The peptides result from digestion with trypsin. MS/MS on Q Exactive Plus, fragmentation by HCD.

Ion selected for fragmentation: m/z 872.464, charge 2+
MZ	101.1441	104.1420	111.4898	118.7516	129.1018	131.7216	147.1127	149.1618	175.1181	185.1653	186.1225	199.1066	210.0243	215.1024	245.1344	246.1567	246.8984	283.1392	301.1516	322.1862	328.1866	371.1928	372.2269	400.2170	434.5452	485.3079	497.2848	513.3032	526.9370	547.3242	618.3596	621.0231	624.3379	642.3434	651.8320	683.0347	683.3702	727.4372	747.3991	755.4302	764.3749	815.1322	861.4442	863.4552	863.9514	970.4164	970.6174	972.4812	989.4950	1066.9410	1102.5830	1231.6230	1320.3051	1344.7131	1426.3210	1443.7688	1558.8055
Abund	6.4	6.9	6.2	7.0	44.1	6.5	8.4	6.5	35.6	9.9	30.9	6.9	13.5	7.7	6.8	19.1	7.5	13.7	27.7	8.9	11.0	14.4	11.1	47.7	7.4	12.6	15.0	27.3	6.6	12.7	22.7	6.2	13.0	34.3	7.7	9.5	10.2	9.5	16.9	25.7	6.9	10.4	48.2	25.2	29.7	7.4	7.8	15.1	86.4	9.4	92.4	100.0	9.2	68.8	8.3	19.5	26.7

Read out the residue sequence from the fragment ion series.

Precursor m/z 872.464 at 2+ works out to 1742.913 Da neutral mass.

y series, C-terminal end first, starting from the mass of water plus a proton (19.018):
y1 175.1181: +156.1003 = R
y2 246.1567: +71.0386 = A
y? 547.3242: +301.1675 = residues not identified by this step
y? 618.3596: +71.0354 = A
y? 747.3991: +129.0395 = E
y? 861.4442: +114.0451 = N
y? 989.4950: +128.0508 = Q
y? 1102.5830: +113.0880 = L/I
y? 1231.6230: +129.0400 = E
y? 1344.7131: +113.0901 = L/I
y? 1443.7688: +99.0557 = V
y? 1558.8055: +115.0367 = D
From: last y ion; to: whole peptide (MH+); difference: 185.12 = a gap (could be G + K, in either order)

b ions, from the N-terminus, starting at a proton (1.007):
b2 186.1225: +185.1152 = a gap (could be G + K, in either order)
b3 301.1516: +115.0291 = D
b4 400.2170: +99.0654 = V
b5 513.3032: +113.0862 = L/I
b6 642.3434: +129.0402 = E
b7 755.4302: +113.0868 = L/I

Partial sequence: [185.1152 Da]DVLELQNEA[301.1675 Da]AR. Leu and Ile weigh the same, so both are written L.

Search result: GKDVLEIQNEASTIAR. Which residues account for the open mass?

GK weighs 185.116, for the gap of 185.1152.
STI weighs 301.164, for the gap of 301.1675.
Total: 1742.916 Da calculated, 1742.913 Da from the precursor.

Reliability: very high
Ions assigned:
  175.1181 y1
  186.1225 b2
  215.1024 int DV
  246.1567 y2
  283.1392 b3-H2O
  301.1516 b3
  328.1866 int DVL
  371.1928 int EIQ
  372.2269 a4
  400.2170 b4
  485.3079 a5
  513.3032 b5
  547.3242 y5
  618.3596 y6
  624.3379 b6-H2O
  642.3434 b6
  727.4372 a7
  747.3991 y7
  755.4302 b7
  861.4442 y8
  863.4552 parent-H2O 2+
  863.9514 parent-NH3 2+
  972.4812 y9-NH3
  989.4950 y9
  1102.5830 y10
  1231.6230 y11
  1344.7131 y12
  1443.7688 y13
  1558.8055 y14